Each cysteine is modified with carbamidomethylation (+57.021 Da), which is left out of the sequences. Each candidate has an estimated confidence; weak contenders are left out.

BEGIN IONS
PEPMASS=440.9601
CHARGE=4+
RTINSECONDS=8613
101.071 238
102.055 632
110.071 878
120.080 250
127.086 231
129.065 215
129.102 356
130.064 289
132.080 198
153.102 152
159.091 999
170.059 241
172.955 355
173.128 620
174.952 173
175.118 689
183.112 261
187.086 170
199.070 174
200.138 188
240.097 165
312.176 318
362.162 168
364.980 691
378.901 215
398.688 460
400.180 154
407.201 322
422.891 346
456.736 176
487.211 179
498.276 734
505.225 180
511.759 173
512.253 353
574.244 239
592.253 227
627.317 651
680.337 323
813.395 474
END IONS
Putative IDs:
#1 KSDSSSEQVWESVHR	99%
Modified residues: none
Molecular formula: C73H113N23O28
Theoretical neutral mass: 1759.8125 Da
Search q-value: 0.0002
Neutral mass: 1759.811 Da
Assignments: imm Q = 101.071, imm E = 102.055, imm H = 110.071, imm W = 159.091, y1 = 175.118, y2 = 312.176, y6-NH3++ = 398.688, b4-H2O = 400.180, y6++ = 407.201, y7++ = 456.736, b5-H2O = 487.211, y4 = 498.276, b5 = 505.225, y8-H2O++ = 511.759, y8-NH3++ = 512.253, b6-H2O = 574.244, b6 = 592.253, y5 = 627.317, y6 = 813.395

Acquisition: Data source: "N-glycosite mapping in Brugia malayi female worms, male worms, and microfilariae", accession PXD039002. The sample analysed here came from Brugia malayi. Conditions of this sample: material: whole worms; time: adult male; treatment: PNGase F deglycosylation in 18O water; extract: total tryptic peptides (no enrichment). Cleaved with trypsin. These spectra were measured on Q Exactive.